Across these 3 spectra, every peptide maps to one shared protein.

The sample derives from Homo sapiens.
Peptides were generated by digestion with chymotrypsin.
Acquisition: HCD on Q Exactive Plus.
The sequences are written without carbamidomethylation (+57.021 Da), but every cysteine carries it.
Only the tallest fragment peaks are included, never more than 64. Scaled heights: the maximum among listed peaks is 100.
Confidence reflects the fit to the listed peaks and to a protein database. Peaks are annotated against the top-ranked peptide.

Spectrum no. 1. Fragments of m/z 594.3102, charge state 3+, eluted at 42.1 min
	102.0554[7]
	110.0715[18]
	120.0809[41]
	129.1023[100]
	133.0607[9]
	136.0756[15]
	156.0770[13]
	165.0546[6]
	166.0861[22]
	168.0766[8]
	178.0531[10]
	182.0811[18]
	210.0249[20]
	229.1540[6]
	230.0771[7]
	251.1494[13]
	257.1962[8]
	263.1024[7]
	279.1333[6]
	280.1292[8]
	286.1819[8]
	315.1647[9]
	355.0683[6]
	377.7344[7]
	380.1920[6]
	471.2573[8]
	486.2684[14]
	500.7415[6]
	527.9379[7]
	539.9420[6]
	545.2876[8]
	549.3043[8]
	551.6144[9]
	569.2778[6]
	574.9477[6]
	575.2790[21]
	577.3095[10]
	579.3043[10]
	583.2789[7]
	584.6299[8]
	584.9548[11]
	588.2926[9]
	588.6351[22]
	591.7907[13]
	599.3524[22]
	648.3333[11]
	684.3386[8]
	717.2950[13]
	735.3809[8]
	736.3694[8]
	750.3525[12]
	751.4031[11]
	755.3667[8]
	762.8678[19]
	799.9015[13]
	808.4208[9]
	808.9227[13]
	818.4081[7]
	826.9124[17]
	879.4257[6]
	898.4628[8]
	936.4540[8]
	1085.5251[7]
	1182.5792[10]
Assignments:
y1	166.0861
y2	280.1292
y5	684.3386
y6	755.3667
y9	1085.5251
y10	1182.5792
y10^2	591.7907
y11^2	648.3333
y14^2	762.8678
y15^2	826.9124
y15^3	551.6144
b2	257.1962
b2^2	129.1023
b5	486.2684
b6	599.3524
b9	898.4628
b11^2	549.3043
b14^2	751.4031
b15^2	808.4208
y2-NH3	263.1024
y10-NH3^2	583.2789
y15-NH3^2	818.4081
b15-NH3^2	799.9015
prec-NH3^3	588.6351
int(GGD)	230.0771
int(DKA)	315.1647
immonium E	102.0554
immonium F	120.0809
b15^2 isotope	808.9227
Suggested sequence: KKGGDLPSDKAKFENF [99%]

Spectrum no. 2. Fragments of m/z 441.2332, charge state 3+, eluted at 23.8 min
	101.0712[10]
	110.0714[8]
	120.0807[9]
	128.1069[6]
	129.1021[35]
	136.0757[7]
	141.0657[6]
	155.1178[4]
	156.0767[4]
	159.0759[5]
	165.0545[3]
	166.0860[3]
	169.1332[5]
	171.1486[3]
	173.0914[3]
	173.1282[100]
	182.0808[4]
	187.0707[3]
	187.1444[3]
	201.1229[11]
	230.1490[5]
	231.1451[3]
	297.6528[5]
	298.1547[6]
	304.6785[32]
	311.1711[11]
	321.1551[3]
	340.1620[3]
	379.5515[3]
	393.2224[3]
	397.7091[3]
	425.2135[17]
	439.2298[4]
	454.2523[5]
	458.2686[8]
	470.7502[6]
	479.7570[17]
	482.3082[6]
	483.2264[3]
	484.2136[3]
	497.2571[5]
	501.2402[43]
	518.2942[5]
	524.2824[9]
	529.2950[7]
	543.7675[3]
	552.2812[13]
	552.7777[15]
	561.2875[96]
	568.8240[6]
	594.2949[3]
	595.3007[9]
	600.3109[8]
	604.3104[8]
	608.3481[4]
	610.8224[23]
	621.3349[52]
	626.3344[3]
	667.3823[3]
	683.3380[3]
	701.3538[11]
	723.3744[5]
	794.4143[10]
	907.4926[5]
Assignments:
y1	182.0808
y3	425.2135
y4	524.2824
y5	621.3349
y5^2	311.1711
y8^2	497.2571
y9^2	561.2875
y10^2	610.8224
b2	201.1229
b6	701.3538
y2-NH3	321.1551
y5-NH3	604.3104
y9-H2O^2	552.2812
y9-NH3^2	552.7777
a2	173.1282
int(QRTD)	501.2402
immonium Q	101.0712
immonium Y	136.0757
Suggested sequence: TVQRTDPVSRY [99%]

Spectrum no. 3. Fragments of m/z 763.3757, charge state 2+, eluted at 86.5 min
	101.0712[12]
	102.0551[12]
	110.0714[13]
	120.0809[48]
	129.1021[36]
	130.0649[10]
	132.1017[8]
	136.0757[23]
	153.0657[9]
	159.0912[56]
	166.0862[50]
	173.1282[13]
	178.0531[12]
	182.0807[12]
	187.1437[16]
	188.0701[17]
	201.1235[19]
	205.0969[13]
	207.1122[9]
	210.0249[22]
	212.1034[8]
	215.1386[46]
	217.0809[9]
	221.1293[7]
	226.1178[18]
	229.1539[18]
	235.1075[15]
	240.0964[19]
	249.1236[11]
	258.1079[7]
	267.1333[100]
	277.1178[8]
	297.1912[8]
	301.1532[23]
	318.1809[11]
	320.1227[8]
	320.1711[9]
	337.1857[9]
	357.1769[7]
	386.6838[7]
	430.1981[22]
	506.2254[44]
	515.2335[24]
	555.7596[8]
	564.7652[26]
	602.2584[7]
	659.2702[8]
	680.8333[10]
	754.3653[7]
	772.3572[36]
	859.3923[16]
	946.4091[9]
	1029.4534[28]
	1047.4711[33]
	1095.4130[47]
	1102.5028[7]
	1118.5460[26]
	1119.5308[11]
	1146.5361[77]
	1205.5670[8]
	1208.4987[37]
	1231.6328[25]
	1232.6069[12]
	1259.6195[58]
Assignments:
y1	166.0862
y2	267.1333
b5	602.2584
b6	659.2702
b7	772.3572
b7^2	386.6838
b8	859.3923
b8^2	430.1981
b9	946.4091
b10	1047.4711
b11	1146.5361
b12	1259.6195
b13^2	680.8333
y2-H2O	249.1236
b10-H2O	1029.4534
b10-H2O^2	515.2335
b11-H2O^2	564.7652
a11	1118.5460
a12	1231.6328
prec-H2O^2	754.3653
int(IS-CO)	173.1282
int(IT-CO)	187.1437
int(IS)	201.1235
int(IT)	215.1386
immonium E	102.0551
immonium F	120.0809
Suggested sequence: SRDNEGISSTVITF [99%]

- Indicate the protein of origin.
  Neurofascin (NFASC, O94856).

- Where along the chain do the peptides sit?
  KKGGDLPSDKAKFENF (282-297), TVQRTDPVSRY (993-1003), SRDNEGISSTVITF (1186-1199).

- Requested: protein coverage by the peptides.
  They cover 41 of 1347 residues (3%).